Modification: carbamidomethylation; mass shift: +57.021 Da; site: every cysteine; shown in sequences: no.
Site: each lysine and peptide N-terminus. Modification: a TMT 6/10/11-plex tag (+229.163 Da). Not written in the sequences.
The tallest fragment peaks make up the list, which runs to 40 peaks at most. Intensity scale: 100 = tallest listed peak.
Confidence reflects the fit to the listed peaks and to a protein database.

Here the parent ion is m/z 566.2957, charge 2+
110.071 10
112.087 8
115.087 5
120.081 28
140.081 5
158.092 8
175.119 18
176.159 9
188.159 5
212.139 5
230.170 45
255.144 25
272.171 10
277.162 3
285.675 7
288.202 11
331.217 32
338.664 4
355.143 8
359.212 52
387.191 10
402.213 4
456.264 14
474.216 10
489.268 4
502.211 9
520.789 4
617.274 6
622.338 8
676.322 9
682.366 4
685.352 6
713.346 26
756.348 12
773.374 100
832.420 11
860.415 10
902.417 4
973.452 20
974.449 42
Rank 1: EPPCFPR - 98%
Mods: only the fixed ones; Elemental formula: C48[13C]4H79N12[15N]O13S; Monoisotopic mass: 1130.5746 Da; Precursor error: +2.0 ppm; Bond coverage: 5 of 6; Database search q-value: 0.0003; Neutral mass: 1130.577 Da; Stretches of unproven order: P3-C4
Assignments: y1 = 175.119, y2 = 272.171, y5 = 676.322, y5++ = 338.664, y6 = 773.374, y6++ = 387.191, b1 = 359.212, b2 = 456.264, b4 = 713.346, b5 = 860.415, y1-NH3 = 158.092, y2-NH3 = 255.144, y3-NH3 = 402.213, y6-NH3 = 756.348, a1 = 331.217, a4 = 685.352, a5 = 832.420, internal-PPC = 355.143, internal-PPCF = 502.211, immonium R-NH3 = 112.087, immonium F = 120.081, cleaved tag = 230.170

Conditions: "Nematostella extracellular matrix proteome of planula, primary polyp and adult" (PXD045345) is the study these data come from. organism=Nematostella vectensis. Cleaved with trypsin. Source instrument: Q Exactive.